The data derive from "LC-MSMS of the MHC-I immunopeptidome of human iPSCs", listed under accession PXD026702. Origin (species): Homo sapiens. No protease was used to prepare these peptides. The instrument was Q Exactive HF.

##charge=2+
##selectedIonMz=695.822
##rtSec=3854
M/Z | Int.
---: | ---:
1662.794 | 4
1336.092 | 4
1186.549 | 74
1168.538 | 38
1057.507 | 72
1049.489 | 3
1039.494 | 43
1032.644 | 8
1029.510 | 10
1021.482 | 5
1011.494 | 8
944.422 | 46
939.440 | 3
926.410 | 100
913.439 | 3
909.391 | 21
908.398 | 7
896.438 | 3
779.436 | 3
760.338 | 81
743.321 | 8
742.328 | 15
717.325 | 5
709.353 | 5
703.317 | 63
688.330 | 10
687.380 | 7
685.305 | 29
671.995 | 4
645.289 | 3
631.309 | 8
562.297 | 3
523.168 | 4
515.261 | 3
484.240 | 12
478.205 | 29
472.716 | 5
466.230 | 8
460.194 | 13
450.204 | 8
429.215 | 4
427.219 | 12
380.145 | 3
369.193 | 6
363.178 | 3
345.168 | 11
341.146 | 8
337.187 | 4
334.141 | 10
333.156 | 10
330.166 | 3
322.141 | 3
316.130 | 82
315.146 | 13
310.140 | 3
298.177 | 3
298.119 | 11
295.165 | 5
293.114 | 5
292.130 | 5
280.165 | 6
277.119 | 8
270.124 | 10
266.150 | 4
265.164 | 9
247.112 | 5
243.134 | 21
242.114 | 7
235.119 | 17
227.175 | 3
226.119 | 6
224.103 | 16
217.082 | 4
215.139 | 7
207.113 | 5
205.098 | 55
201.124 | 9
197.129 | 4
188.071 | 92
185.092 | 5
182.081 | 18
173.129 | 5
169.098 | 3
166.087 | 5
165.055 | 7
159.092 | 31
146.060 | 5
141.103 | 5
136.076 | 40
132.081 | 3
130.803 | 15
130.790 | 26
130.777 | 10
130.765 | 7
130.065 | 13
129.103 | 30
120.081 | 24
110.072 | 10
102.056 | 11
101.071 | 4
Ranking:
1) HPQDPQGPSLEW (near certain, 99%)
Monoisotopic mass: 1389.6313 Da
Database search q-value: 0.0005
From protein: NADH dehydrogenase [ubiquinone] 1 alpha subcomplex subunit 3 (NDUFA3, O95167)
Residues: 69-80
Protein's organism: Homo sapiens
Explained peaks: 205.098 is y1 | 334.141 is y2 | 631.309 is y5 | 688.330 is y6 | 913.439 is y8 | 235.119 is b2 | 363.178 is b3 | 478.205 is b4 | 703.317 is b6 | 760.338 is b7 | 944.422 is b9 | 472.716 is b9^2+ | 1057.507 is b10 | 1186.549 is b11 | 316.130 is y2-H2O | 429.215 is y3-H2O | 345.168 is b3-H2O | 460.194 is b4-H2O | 685.305 is b6-H2O | 742.328 is b7-H2O | 926.410 is b9-H2O | 1039.494 is b10-H2O | 1168.538 is b11-H2O | 1029.510 is a10 | 173.129 is int SL-CO | 185.092 is int PS | 201.124 is int SL | 215.139 is int LE-CO | 224.103 is int GPS-H2O | 226.119 is int PQ | 242.114 is int GPS | 243.134 is int LE | 280.165 is int PSL-H2O | 298.177 is int PSL | 330.166 is int SLE | 341.146 is int PQD | 427.219 is int PSLE | 101.071 is immonium Q | 102.056 is immonium E | 110.072 is immonium H | 159.092 is immonium W